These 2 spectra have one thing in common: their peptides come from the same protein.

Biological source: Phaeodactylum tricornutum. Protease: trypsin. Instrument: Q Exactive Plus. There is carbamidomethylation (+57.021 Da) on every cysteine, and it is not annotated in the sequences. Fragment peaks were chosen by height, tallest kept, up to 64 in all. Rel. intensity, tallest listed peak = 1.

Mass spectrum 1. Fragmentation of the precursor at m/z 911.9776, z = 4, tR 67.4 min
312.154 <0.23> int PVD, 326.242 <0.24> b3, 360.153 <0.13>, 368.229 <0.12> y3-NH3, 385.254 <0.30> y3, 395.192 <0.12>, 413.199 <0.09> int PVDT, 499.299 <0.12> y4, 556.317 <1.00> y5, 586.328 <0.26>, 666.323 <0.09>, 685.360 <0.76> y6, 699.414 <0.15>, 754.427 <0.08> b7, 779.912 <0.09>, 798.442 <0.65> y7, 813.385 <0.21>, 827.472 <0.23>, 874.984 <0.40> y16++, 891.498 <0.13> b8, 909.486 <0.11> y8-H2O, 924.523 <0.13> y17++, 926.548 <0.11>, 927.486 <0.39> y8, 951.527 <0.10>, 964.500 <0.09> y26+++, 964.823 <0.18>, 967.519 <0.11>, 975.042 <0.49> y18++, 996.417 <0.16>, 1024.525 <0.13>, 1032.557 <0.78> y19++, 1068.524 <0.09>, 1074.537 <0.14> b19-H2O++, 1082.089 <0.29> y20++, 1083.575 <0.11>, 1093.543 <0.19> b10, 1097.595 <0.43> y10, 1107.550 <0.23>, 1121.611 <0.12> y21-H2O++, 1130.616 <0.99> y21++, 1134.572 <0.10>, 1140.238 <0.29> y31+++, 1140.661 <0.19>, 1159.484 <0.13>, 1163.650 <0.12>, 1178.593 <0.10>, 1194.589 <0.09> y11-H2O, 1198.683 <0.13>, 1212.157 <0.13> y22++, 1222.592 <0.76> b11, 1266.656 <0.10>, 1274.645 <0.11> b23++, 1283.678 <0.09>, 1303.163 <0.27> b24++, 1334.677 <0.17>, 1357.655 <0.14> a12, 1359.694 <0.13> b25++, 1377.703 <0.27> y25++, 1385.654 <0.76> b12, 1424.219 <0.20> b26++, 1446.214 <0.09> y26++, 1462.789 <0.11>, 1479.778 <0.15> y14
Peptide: IIVVEAEHSDEYPVDTVIRPVADGLELEGNPIR (99%)

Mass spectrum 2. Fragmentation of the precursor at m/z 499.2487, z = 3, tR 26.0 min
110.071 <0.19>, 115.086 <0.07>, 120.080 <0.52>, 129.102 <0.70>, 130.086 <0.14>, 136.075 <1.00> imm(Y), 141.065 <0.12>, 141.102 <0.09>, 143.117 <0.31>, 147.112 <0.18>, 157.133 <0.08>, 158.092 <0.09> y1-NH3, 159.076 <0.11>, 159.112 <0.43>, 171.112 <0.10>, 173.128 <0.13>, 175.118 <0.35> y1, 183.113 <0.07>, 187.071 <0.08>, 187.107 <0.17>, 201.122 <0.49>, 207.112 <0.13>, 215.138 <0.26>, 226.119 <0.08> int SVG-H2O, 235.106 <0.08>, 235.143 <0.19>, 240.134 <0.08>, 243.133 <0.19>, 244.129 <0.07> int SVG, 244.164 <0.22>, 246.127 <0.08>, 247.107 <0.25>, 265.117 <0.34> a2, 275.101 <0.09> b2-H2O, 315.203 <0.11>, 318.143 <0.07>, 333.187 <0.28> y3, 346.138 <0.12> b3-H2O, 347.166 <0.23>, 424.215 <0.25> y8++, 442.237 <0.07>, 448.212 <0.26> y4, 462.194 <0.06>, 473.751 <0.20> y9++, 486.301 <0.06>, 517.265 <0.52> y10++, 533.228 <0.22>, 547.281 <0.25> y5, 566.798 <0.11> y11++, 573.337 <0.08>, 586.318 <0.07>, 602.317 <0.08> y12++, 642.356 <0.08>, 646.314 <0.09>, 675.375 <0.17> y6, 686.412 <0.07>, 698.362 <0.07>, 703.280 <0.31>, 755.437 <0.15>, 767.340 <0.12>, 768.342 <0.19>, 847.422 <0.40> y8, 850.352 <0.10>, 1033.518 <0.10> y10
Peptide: EYAVSVGDKVDASR (90%)

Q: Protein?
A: GrpE protein homolog (PTTT1_LOCUS30162, A0A8J9S7T3).

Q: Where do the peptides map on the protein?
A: EYAVSVGDKVDASR (59-72), IIVVEAEHSDEYPVDTVIRPVADGLELEGNPIR (73-105).

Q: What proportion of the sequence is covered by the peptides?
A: Residues covered: 47; residues in the protein: 145; coverage: 32%.